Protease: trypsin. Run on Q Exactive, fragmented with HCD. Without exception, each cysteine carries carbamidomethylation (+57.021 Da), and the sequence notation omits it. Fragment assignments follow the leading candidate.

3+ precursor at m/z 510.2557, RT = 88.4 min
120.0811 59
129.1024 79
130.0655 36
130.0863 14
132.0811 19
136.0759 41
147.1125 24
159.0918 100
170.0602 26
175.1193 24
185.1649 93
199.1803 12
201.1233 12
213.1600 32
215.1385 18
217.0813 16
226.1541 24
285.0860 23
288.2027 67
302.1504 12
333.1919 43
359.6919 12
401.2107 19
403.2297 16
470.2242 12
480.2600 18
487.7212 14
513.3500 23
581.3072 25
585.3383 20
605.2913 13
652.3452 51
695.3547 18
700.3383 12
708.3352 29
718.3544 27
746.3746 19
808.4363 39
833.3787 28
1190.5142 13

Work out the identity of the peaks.
147.1125 = y1 +K; 333.1919 = y2 +W; 480.2600 = y3 +F; 581.3072 = y4 +T; 652.3452 = y5 +A; 1190.5142 = y9; 708.3352 = y11^2+ +PK; 746.3746 = b6; 129.1024 = y1-H2O; 130.0863 = y1-NH3; 470.2242 = internal-PKED; 120.0811 = imm. F; 136.0759 = imm. Y; 159.0918 = imm. W

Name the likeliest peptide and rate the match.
{"IPKEDYMATFWK": 0.99}

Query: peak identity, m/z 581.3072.
m/z 581.3072, ion y4, the last 4 residues (TFWK), charge 1+.

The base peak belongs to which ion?
At m/z 159.0918: imm. W, corresponding to the immonium ion of tryptophan.

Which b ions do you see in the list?
b6.